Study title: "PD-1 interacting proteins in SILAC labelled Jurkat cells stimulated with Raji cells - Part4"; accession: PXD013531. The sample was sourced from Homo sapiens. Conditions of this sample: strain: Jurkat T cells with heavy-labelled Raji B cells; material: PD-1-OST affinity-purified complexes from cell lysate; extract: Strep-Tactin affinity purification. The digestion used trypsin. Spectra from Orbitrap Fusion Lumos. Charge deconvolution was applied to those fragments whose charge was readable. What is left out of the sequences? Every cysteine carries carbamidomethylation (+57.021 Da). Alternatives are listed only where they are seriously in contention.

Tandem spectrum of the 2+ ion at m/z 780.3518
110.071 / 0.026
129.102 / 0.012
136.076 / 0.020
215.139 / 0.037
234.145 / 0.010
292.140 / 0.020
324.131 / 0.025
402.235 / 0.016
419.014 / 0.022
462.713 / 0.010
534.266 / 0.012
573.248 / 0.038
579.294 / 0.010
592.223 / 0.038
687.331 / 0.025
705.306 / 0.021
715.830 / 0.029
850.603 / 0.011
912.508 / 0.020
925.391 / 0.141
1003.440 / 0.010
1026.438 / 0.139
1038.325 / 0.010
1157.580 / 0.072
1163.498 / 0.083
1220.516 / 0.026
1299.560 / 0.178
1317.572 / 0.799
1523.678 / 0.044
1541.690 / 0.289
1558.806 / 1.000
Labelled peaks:
592.223 y4
705.306 y5
925.391 y7
1026.438 y8
1163.498 y9
1220.516 y10
1317.572 y11
715.830 y12++
534.266 b5
573.248 y9-H2O++
1299.560 y11-H2O
215.139 a2
292.140 int(PGH)
110.071 H immonium
136.076 Y immonium
First choice: ELPGHTGYLSCCR(+10)
Reliability: 0.99
Modifications: a heavy SILAC label on R13
Formula: C58[13C]6H100N16[15N]4O21S2
Calculated monoisotopic mass: 1558.6896 Da
Precursor mass error: -0.4 ppm
Share of listed intensity explained: 50%
Bond coverage: 8 of 12
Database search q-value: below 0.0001
Neutral mass: 1558.689 Da